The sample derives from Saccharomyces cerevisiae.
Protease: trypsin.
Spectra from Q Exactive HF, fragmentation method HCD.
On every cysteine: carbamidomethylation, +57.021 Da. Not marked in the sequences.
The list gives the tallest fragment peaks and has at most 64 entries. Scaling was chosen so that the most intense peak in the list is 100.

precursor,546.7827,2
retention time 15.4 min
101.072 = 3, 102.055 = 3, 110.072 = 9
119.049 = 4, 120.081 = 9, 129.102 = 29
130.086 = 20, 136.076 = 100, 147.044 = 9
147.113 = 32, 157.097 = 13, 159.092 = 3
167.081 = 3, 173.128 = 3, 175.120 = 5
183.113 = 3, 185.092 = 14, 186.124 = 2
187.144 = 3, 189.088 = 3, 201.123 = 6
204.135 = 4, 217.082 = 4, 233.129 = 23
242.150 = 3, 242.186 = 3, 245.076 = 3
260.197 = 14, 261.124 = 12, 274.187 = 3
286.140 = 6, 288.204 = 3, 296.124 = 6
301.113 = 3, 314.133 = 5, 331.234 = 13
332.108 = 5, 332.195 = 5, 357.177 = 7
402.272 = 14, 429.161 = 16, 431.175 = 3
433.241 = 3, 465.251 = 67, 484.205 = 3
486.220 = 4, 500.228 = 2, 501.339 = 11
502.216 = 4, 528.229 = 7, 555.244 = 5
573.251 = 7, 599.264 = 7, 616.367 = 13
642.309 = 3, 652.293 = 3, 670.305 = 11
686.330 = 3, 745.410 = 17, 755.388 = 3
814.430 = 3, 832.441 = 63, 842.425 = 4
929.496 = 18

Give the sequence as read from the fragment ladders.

The precursor ion (m/z 546.7827, charge 2+) has a neutral mass of 1091.551 Da.

y ladder from the C-terminus, baseline water + proton = 19.018:
y1 147.113: +128.095 = K
y2 260.197: +113.084 = L/I
y3 331.234: +71.037 = A
y4 402.272: +71.038 = A
y5 501.339: +99.067 = V
y6 616.367: +115.028 = D
y7 745.410: +129.043 = E
y8 832.441: +87.031 = S
y9 929.496: +97.055 = P
The gap from the last y ion to the whole peptide (MH+) is 163.06, which corresponds to Y

YPSEDVAALK, calculated mass 1091.550 Da, is the peptide that was matched. These steps cannot tell L from I.

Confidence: high, 99%
Fragment matches: {"102.055": "imm E", "129.102": "y1-H2O", "130.086": "y1-NH3", "136.076": "imm Y", "147.113": "y1", "157.097": "int. PS-CO", "167.081": "int. PS-H2O", "185.092": "int. PS", "189.088": "int. SE-CO", "217.082": "int. SE", "233.129": "a2", "242.150": "int. VAA", "242.186": "y2-H2O", "245.076": "int. ED", "260.197": "y2", "261.124": "b2", "286.140": "int. DVA", "296.124": "int. PSE-H2O", "314.133": "int. PSE", "331.234": "y3", "332.108": "int. SED", "357.177": "int. DVAA", "402.272": "y4", "429.161": "int. PSED", "431.175": "int. SEDV", "465.251": "y9++", "501.339": "y5", "528.229": "int. PSEDV", "599.264": "int. PSEDVA", "616.367": "y6", "745.410": "y7", "814.430": "y8-H2O", "832.441": "y8", "929.496": "y9"}